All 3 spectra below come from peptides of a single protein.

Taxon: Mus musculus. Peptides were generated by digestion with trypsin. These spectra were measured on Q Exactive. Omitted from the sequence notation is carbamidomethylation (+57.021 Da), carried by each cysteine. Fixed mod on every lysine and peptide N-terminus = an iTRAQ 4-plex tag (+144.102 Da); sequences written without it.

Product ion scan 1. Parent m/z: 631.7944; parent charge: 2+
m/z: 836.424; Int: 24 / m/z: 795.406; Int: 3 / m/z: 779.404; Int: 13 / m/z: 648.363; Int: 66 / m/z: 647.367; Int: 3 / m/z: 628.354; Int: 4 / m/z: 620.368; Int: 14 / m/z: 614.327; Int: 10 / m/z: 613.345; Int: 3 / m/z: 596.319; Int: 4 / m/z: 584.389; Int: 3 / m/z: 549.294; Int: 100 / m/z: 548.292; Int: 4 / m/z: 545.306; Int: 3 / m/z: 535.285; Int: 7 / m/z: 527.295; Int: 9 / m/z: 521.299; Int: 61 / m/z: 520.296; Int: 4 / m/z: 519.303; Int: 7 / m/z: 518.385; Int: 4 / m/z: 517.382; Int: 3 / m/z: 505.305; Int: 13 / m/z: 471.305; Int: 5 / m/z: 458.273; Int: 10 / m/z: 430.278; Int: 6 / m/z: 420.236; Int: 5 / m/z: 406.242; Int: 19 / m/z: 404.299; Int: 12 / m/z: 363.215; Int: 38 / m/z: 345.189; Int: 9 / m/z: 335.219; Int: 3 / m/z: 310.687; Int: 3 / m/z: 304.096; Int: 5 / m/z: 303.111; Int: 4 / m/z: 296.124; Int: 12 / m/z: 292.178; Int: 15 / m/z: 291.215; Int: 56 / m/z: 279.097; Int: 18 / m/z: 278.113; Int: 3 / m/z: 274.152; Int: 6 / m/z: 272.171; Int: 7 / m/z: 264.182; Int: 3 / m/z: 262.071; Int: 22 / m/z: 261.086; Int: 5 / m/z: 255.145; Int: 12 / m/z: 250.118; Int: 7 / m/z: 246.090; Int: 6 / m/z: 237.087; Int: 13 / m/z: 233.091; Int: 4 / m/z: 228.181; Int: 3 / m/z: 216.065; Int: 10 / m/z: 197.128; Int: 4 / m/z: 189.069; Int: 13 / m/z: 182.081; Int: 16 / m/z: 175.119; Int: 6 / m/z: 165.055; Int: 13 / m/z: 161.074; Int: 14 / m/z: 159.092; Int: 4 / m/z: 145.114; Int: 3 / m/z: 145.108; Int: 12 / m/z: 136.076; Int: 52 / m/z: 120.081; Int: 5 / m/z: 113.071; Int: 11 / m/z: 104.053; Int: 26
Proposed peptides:
  FAWVMGMNY, confident, 99%
Peak assignments:
m/z: 836.424; Int: 24 = b_6 / m/z: 795.406; Int: 3 = unknown / m/z: 779.404; Int: 13 = b_5 / m/z: 648.363; Int: 66 = b_4 / m/z: 647.367; Int: 3 = unknown / m/z: 628.354; Int: 4 = unknown / m/z: 620.368; Int: 14 = a_4 / m/z: 614.327; Int: 10 = unknown / m/z: 613.345; Int: 3 = unknown / m/z: 596.319; Int: 4 = unknown / m/z: 584.389; Int: 3 = unknown / m/z: 549.294; Int: 100 = b_3 / m/z: 548.292; Int: 4 = unknown / m/z: 545.306; Int: 3 = unknown / m/z: 535.285; Int: 7 = unknown / m/z: 527.295; Int: 9 = unknown / m/z: 521.299; Int: 61 = a_3 / m/z: 520.296; Int: 4 = unknown / m/z: 519.303; Int: 7 = unknown / m/z: 518.385; Int: 4 = unknown / m/z: 517.382; Int: 3 = unknown / m/z: 505.305; Int: 13 = unknown / m/z: 471.305; Int: 5 = unknown / m/z: 458.273; Int: 10 = unknown / m/z: 430.278; Int: 6 = unknown / m/z: 420.236; Int: 5 = unknown / m/z: 406.242; Int: 19 = unknown / m/z: 404.299; Int: 12 = unknown / m/z: 363.215; Int: 38 = b_2 / m/z: 345.189; Int: 9 = unknown / m/z: 335.219; Int: 3 = a_2 / m/z: 310.687; Int: 3 = unknown / m/z: 304.096; Int: 5 = unknown / m/z: 303.111; Int: 4 = internal GMN / m/z: 296.124; Int: 12 = y_2 / m/z: 292.178; Int: 15 = b_1 / m/z: 291.215; Int: 56 = unknown / m/z: 279.097; Int: 18 = y_2-NH3 / m/z: 278.113; Int: 3 = y_2-H2O / m/z: 274.152; Int: 6 = unknown / m/z: 272.171; Int: 7 = unknown / m/z: 264.182; Int: 3 = a_1 / m/z: 262.071; Int: 22 = unknown / m/z: 261.086; Int: 5 = unknown / m/z: 255.145; Int: 12 = unknown / m/z: 250.118; Int: 7 = unknown / m/z: 246.090; Int: 6 = internal MN / m/z: 237.087; Int: 13 = unknown / m/z: 233.091; Int: 4 = unknown / m/z: 228.181; Int: 3 = unknown / m/z: 216.065; Int: 10 = unknown / m/z: 197.128; Int: 4 = unknown / m/z: 189.069; Int: 13 = internal MG / m/z: 182.081; Int: 16 = y_1 / m/z: 175.119; Int: 6 = unknown / m/z: 165.055; Int: 13 = unknown / m/z: 161.074; Int: 14 = internal MG-CO / m/z: 159.092; Int: 4 = imm. W / m/z: 145.114; Int: 3 = unknown / m/z: 145.108; Int: 12 = cleaved tag / m/z: 136.076; Int: 52 = imm. Y / m/z: 120.081; Int: 5 = imm. F / m/z: 113.071; Int: 11 = unknown / m/z: 104.053; Int: 26 = imm. M

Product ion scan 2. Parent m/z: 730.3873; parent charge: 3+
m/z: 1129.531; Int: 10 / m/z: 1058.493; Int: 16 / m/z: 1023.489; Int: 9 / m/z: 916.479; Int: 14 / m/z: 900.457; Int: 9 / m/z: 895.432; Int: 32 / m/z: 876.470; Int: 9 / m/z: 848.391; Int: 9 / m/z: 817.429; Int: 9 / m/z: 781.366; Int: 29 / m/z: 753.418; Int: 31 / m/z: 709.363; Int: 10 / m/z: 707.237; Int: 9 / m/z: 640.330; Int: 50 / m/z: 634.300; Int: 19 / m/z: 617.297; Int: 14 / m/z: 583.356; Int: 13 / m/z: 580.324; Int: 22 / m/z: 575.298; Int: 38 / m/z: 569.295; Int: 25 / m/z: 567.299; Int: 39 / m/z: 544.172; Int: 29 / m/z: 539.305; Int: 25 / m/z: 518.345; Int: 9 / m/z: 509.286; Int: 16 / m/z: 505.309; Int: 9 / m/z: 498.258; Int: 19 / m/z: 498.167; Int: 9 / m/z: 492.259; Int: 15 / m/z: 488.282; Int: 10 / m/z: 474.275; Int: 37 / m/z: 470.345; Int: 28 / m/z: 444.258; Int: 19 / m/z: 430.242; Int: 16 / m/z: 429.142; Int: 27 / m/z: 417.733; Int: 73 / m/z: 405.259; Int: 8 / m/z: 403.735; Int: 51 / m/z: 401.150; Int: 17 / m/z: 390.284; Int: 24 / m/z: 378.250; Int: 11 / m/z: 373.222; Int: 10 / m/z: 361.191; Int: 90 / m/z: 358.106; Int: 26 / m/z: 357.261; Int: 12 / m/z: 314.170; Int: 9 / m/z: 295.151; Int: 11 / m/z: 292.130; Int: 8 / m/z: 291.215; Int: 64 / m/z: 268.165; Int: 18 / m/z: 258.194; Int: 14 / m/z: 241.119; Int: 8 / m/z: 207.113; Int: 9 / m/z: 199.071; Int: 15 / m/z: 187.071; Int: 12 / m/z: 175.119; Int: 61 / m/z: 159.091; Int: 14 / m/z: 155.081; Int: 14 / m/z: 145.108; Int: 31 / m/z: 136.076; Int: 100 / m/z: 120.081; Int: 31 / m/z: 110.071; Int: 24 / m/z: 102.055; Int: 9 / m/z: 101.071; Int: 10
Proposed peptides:
  DLGHPGLLLAYGEEAW[Dioxidation]K, fairly confident, 90%
Peak assignments:
m/z: 1129.531; Int: 10 = y_8 / m/z: 1058.493; Int: 16 = y_7 / m/z: 1023.489; Int: 9 = unknown / m/z: 916.479; Int: 14 = unknown / m/z: 900.457; Int: 9 = y_15-NH3++ / m/z: 895.432; Int: 32 = y_6 / m/z: 876.470; Int: 9 = unknown / m/z: 848.391; Int: 9 = unknown / m/z: 817.429; Int: 9 = unknown / m/z: 781.366; Int: 29 = unknown / m/z: 753.418; Int: 31 = unknown / m/z: 709.363; Int: 10 = y_4 / m/z: 707.237; Int: 9 = unknown / m/z: 640.330; Int: 50 = unknown / m/z: 634.300; Int: 19 = unknown / m/z: 617.297; Int: 14 = unknown / m/z: 583.356; Int: 13 = unknown / m/z: 580.324; Int: 22 = y_3 / m/z: 575.298; Int: 38 = unknown / m/z: 569.295; Int: 25 = unknown / m/z: 567.299; Int: 39 = b_4 / m/z: 544.172; Int: 29 = unknown / m/z: 539.305; Int: 25 = a_4 / m/z: 518.345; Int: 9 = unknown / m/z: 509.286; Int: 16 = y_2 / m/z: 505.309; Int: 9 = unknown / m/z: 498.258; Int: 19 = unknown / m/z: 498.167; Int: 9 = unknown / m/z: 492.259; Int: 15 = y_2-NH3 / m/z: 488.282; Int: 10 = unknown / m/z: 474.275; Int: 37 = b_8++ / m/z: 470.345; Int: 28 = unknown / m/z: 444.258; Int: 19 = unknown / m/z: 430.242; Int: 16 = b_3 / m/z: 429.142; Int: 27 = unknown / m/z: 417.733; Int: 73 = b_7++ / m/z: 405.259; Int: 8 = unknown / m/z: 403.735; Int: 51 = unknown / m/z: 401.150; Int: 17 = unknown / m/z: 390.284; Int: 24 = unknown / m/z: 378.250; Int: 11 = unknown / m/z: 373.222; Int: 10 = b_2 / m/z: 361.191; Int: 90 = b_6++ / m/z: 358.106; Int: 26 = unknown / m/z: 357.261; Int: 12 = unknown / m/z: 314.170; Int: 9 = unknown / m/z: 295.151; Int: 11 = unknown / m/z: 292.130; Int: 8 = internal AYG / m/z: 291.215; Int: 64 = y_1 / m/z: 268.165; Int: 18 = internal PGL / m/z: 258.194; Int: 14 = unknown / m/z: 241.119; Int: 8 = unknown / m/z: 207.113; Int: 9 = unknown / m/z: 199.071; Int: 15 = unknown / m/z: 187.071; Int: 12 = internal GE / m/z: 175.119; Int: 61 = unknown / m/z: 159.091; Int: 14 = imm. W / m/z: 155.081; Int: 14 = internal PG / m/z: 145.108; Int: 31 = cleaved tag / m/z: 136.076; Int: 100 = imm. Y / m/z: 120.081; Int: 31 = unknown / m/z: 110.071; Int: 24 = imm. H / m/z: 102.055; Int: 9 = imm. E / m/z: 101.071; Int: 10 = unknown

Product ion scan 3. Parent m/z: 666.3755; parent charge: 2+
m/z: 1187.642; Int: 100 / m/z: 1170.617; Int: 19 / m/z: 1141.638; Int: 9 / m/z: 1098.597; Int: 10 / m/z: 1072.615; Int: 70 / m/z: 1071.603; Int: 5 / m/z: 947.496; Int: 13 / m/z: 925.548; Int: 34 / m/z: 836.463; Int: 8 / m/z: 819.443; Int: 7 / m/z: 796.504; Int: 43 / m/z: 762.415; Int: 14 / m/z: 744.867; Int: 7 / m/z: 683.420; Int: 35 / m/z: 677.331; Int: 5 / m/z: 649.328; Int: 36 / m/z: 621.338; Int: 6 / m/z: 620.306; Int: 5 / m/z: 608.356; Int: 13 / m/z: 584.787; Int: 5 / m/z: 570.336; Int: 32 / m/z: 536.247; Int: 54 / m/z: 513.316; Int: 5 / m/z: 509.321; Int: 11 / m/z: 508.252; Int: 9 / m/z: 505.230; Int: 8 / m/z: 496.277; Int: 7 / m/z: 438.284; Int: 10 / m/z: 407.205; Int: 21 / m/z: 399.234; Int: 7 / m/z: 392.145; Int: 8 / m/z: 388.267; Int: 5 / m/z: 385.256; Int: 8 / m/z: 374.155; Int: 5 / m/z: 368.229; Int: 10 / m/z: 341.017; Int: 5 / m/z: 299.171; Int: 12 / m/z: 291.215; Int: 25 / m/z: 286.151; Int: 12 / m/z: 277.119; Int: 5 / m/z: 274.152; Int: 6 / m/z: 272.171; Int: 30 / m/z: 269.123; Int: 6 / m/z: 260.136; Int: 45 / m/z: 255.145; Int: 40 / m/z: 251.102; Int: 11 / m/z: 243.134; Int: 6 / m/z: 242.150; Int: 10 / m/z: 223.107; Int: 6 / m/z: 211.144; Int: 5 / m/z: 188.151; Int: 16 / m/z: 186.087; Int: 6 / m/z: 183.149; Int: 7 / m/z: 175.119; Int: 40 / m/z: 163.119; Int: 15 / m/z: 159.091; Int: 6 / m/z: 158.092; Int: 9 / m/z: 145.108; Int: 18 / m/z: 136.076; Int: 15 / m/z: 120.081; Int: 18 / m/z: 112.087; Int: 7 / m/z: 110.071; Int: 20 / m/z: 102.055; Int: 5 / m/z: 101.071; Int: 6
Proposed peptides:
  N[Deamidated]FEILGQLPR, confident, 99%
Peak assignments:
m/z: 1187.642; Int: 100 = unknown / m/z: 1170.617; Int: 19 = unknown / m/z: 1141.638; Int: 9 = unknown / m/z: 1098.597; Int: 10 = unknown / m/z: 1072.615; Int: 70 = y_9 / m/z: 1071.603; Int: 5 = unknown / m/z: 947.496; Int: 13 = b_7 / m/z: 925.548; Int: 34 = y_8 / m/z: 836.463; Int: 8 = unknown / m/z: 819.443; Int: 7 = b_6 / m/z: 796.504; Int: 43 = y_7 / m/z: 762.415; Int: 14 = b_5 / m/z: 744.867; Int: 7 = unknown / m/z: 683.420; Int: 35 = y_6 / m/z: 677.331; Int: 5 = unknown / m/z: 649.328; Int: 36 = b_4 / m/z: 621.338; Int: 6 = a_4 / m/z: 620.306; Int: 5 = unknown / m/z: 608.356; Int: 13 = unknown / m/z: 584.787; Int: 5 = unknown / m/z: 570.336; Int: 32 = y_5 / m/z: 536.247; Int: 54 = b_3 / m/z: 513.316; Int: 5 = y_4 / m/z: 509.321; Int: 11 = unknown / m/z: 508.252; Int: 9 = a_3 / m/z: 505.230; Int: 8 = unknown / m/z: 496.277; Int: 7 = unknown / m/z: 438.284; Int: 10 = unknown / m/z: 407.205; Int: 21 = b_2 / m/z: 399.234; Int: 7 = unknown / m/z: 392.145; Int: 8 = unknown / m/z: 388.267; Int: 5 = unknown / m/z: 385.256; Int: 8 = y_3 / m/z: 374.155; Int: 5 = unknown / m/z: 368.229; Int: 10 = y_3-NH3 / m/z: 341.017; Int: 5 = unknown / m/z: 299.171; Int: 12 = internal LGQ / m/z: 291.215; Int: 25 = unknown / m/z: 286.151; Int: 12 = unknown / m/z: 277.119; Int: 5 = internal FE / m/z: 274.152; Int: 6 = unknown / m/z: 272.171; Int: 30 = y_2 / m/z: 269.123; Int: 6 = unknown / m/z: 260.136; Int: 45 = b_1 / m/z: 255.145; Int: 40 = y_2-NH3 / m/z: 251.102; Int: 11 = unknown / m/z: 243.134; Int: 6 = internal EI / m/z: 242.150; Int: 10 = internal QL / m/z: 223.107; Int: 6 = unknown / m/z: 211.144; Int: 5 = internal LP / m/z: 188.151; Int: 16 = unknown / m/z: 186.087; Int: 6 = internal GQ / m/z: 183.149; Int: 7 = internal LP-CO / m/z: 175.119; Int: 40 = y_1 / m/z: 163.119; Int: 15 = unknown / m/z: 159.091; Int: 6 = unknown / m/z: 158.092; Int: 9 = y_1-NH3 / m/z: 145.108; Int: 18 = cleaved tag / m/z: 136.076; Int: 15 = unknown / m/z: 120.081; Int: 18 = imm. F / m/z: 112.087; Int: 7 = imm. R-NH3 / m/z: 110.071; Int: 20 = unknown / m/z: 102.055; Int: 5 = imm. E / m/z: 101.071; Int: 6 = imm. Q

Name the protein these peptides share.
Ciliary microtubule inner protein 2A (Cimip2a, Q9D4K5).

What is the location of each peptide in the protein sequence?
NFEILGQLPR (97-106), DLGHPGLLLAYGEEAWK (147-163), FAWVMGMNY (228-236).

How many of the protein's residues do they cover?
The protein has 319 residues and they cover 36 of them (11%).